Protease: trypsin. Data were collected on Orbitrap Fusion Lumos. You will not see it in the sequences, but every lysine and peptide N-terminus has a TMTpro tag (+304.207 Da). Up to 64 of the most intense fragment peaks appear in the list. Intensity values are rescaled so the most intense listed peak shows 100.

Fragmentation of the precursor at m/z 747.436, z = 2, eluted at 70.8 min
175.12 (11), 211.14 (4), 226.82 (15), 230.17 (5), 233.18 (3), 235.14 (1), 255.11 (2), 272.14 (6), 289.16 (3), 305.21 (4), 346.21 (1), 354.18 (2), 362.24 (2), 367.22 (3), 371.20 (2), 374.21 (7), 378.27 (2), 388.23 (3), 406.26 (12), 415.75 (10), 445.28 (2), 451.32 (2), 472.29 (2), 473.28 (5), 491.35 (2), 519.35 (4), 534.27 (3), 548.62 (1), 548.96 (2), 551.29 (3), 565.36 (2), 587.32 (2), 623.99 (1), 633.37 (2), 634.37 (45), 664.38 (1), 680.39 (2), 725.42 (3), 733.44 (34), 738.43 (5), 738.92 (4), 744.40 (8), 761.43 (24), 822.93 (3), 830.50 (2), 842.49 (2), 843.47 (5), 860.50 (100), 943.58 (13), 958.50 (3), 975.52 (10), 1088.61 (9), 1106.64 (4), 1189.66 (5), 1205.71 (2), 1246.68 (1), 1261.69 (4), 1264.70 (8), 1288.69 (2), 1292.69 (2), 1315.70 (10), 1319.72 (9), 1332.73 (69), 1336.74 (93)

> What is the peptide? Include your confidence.
TIDVPLYVNR, 99%

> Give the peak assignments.
175.12 -> y1; 211.14 -> int PL; 272.14 -> y2-NH3; 289.16 -> y2; 305.21 -> tag ion; 371.20 -> y3-NH3; 374.21 -> int PLY; 378.27 -> a1; 388.23 -> y3; 406.26 -> b1; 473.28 -> int VPLY; 491.35 -> a2; 519.35 -> b2; 534.27 -> y4-NH3; 551.29 -> y4; 587.32 -> int PLYVN; 634.37 -> b3; 664.38 -> y5; 733.44 -> b4; 738.43 -> parent-H2O^2+; 738.92 -> parent-NH3^2+; 744.40 -> y6-NH3; 761.43 -> y6; 830.50 -> b5; 843.47 -> y7-NH3; 860.50 -> y7; 943.58 -> b6; 958.50 -> y8-NH3; 975.52 -> y8; 1088.61 -> y9; 1106.64 -> b7; 1205.71 -> b8

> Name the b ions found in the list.
b1, b2, b3, b4, b5, b6, b7 and b8.

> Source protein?
Uncharacterized protein (Bd3701, Q6MH57), residues 202 to 211.

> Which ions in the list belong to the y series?
y1, y2, y3, y4, y5, y6, y7, y8 and y9.

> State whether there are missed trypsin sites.
Count: 0.